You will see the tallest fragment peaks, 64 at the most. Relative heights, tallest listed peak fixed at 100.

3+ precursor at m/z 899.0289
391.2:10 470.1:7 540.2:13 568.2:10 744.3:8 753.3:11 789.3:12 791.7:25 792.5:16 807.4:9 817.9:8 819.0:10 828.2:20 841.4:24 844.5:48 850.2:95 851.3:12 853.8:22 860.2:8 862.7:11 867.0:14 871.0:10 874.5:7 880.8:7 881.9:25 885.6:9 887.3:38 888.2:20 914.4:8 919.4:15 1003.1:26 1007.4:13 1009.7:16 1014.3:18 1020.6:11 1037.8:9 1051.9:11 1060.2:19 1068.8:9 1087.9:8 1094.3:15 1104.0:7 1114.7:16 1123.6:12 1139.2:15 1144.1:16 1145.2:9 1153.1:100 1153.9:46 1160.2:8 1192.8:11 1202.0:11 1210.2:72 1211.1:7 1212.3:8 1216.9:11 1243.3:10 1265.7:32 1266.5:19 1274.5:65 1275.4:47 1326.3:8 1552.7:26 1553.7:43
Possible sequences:
1) MLDMFDDNDDIQEVWHNWNEE (confidence 99%)
Formula: C116H159N29O42S2
Theoretical neutral mass: 2694.0639 Da
Intensity explained: 42%
Observed mass: 2694.065 Da
Order taken from the database: M1-D6, N8-D10, I11-V14
Annotation: 391.2 -> y3, 828.2 -> y6, 1014.3 -> y7, 914.4 -> y14++, 753.3 -> b6, 1212.3 -> b10, 841.4 -> b14++, 1003.1 -> b16++, 1060.2 -> b17++, 1153.1 -> b18++, 1210.2 -> b19++, 1274.5 -> b20++, 1020.6 -> y16-H2O++, 1144.1 -> b18-H2O++, 1265.7 -> b20-H2O++, 850.2 -> b7-H2O or b20+++

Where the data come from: Sample organism: Eubacterium limosum. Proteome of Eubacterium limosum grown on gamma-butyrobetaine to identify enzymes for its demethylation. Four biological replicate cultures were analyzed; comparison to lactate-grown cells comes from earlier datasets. Sample details: strain: ATCC 8486; genome: CP019962.1; material: cells; treatment: gamma-butyrobetaine as growth substrate; dose: 50 mM; medium: defined anaerobic low salt medium. Proteins were cut into peptides with trypsin. Instrument for these spectra: Orbitrap Fusion. Fragment m/z values are accurate only to about 0.5.